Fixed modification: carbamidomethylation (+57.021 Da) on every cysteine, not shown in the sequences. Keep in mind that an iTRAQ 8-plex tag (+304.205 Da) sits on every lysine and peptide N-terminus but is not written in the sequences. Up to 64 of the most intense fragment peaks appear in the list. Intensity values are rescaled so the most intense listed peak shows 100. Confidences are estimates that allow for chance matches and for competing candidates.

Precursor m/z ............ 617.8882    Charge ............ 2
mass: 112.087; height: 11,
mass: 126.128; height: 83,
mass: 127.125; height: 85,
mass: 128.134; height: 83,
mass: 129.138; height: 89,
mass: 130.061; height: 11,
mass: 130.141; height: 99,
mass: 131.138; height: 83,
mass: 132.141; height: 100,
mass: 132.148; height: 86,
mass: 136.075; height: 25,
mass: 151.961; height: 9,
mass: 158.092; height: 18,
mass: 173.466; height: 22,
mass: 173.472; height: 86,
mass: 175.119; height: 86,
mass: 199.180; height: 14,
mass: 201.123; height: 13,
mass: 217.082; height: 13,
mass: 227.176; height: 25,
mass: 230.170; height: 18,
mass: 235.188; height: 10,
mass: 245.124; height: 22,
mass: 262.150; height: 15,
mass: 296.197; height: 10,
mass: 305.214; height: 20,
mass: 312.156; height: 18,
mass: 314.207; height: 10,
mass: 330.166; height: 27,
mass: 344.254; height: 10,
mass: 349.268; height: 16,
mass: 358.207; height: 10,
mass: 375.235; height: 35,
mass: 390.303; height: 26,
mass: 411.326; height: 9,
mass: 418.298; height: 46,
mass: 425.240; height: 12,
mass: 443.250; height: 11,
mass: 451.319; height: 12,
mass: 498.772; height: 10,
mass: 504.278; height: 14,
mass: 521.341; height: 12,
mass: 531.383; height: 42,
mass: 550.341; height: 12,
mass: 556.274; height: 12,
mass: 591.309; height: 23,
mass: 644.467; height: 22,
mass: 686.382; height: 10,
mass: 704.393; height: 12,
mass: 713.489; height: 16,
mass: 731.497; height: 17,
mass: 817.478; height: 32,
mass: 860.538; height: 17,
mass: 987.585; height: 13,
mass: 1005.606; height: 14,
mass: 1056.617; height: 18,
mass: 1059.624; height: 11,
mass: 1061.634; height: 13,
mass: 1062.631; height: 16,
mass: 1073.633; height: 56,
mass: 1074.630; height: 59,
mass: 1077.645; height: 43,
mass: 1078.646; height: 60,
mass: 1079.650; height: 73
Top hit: ILLSELSR, 99%
Error: +1.5 ppm
Share of listed intensity explained: 28%
Cleavages seen: 7 of 7
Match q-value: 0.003
From protein: Eukaryotic translation initiation factor 2 subunit alpha (SUI2, P20459)
Position in protein: 46-53
Protein's organism: Saccharomyces cerevisiae
Precursor neutral mass: 1233.762 Da
Fragment assignments:
mass: 112.087; height: 11; ion: imm(R-NH3),
mass: 126.128; height: 83; ion: ?,
mass: 127.125; height: 85; ion: ?,
mass: 128.134; height: 83; ion: ?,
mass: 129.138; height: 89; ion: ?,
mass: 130.061; height: 11; ion: ?,
mass: 130.141; height: 99; ion: ?,
mass: 131.138; height: 83; ion: ?,
mass: 132.141; height: 100; ion: ?,
mass: 132.148; height: 86; ion: ?,
mass: 136.075; height: 25; ion: ?,
mass: 151.961; height: 9; ion: ?,
mass: 158.092; height: 18; ion: y1-NH3,
mass: 173.466; height: 22; ion: ?,
mass: 173.472; height: 86; ion: ?,
mass: 175.119; height: 86; ion: y1,
mass: 199.180; height: 14; ion: ?,
mass: 201.123; height: 13; ion: ?,
mass: 217.082; height: 13; ion: ?,
mass: 227.176; height: 25; ion: ?,
mass: 230.170; height: 18; ion: ?,
mass: 235.188; height: 10; ion: ?,
mass: 245.124; height: 22; ion: y2-NH3,
mass: 262.150; height: 15; ion: y2,
mass: 296.197; height: 10; ion: int. LLS-H2O,
mass: 305.214; height: 20; ion: cleaved tag,
mass: 312.156; height: 18; ion: int. LSE-H2O,
mass: 314.207; height: 10; ion: int. LLS,
mass: 330.166; height: 27; ion: int. LSE,
mass: 344.254; height: 10; ion: ?,
mass: 349.268; height: 16; ion: ?,
mass: 358.207; height: 10; ion: y3-NH3,
mass: 375.235; height: 35; ion: y3,
mass: 390.303; height: 26; ion: a1,
mass: 411.326; height: 9; ion: ?,
mass: 418.298; height: 46; ion: b1,
mass: 425.240; height: 12; ion: ?,
mass: 443.250; height: 11; ion: int. LLSE,
mass: 451.319; height: 12; ion: ?,
mass: 498.772; height: 10; ion: ?,
mass: 504.278; height: 14; ion: y4,
mass: 521.341; height: 12; ion: ?,
mass: 531.383; height: 42; ion: b2,
mass: 550.341; height: 12; ion: ?,
mass: 556.274; height: 12; ion: ?,
mass: 591.309; height: 23; ion: y5,
mass: 644.467; height: 22; ion: b3,
mass: 686.382; height: 10; ion: y6-H2O,
mass: 704.393; height: 12; ion: y6,
mass: 713.489; height: 16; ion: b4-H2O,
mass: 731.497; height: 17; ion: b4,
mass: 817.478; height: 32; ion: y7,
mass: 860.538; height: 17; ion: b5,
mass: 987.585; height: 13; ion: ?,
mass: 1005.606; height: 14; ion: ?,
mass: 1056.617; height: 18; ion: ?,
mass: 1059.624; height: 11; ion: ?,
mass: 1061.634; height: 13; ion: ?,
mass: 1062.631; height: 16; ion: ?,
mass: 1073.633; height: 56; ion: ?,
mass: 1074.630; height: 59; ion: ?,
mass: 1077.645; height: 43; ion: ?,
mass: 1078.646; height: 60; ion: ?,
mass: 1079.650; height: 73; ion: ?

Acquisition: The sample is from Saccharomyces cerevisiae. The proteins were cleaved with trypsin. Fragmented using HCD.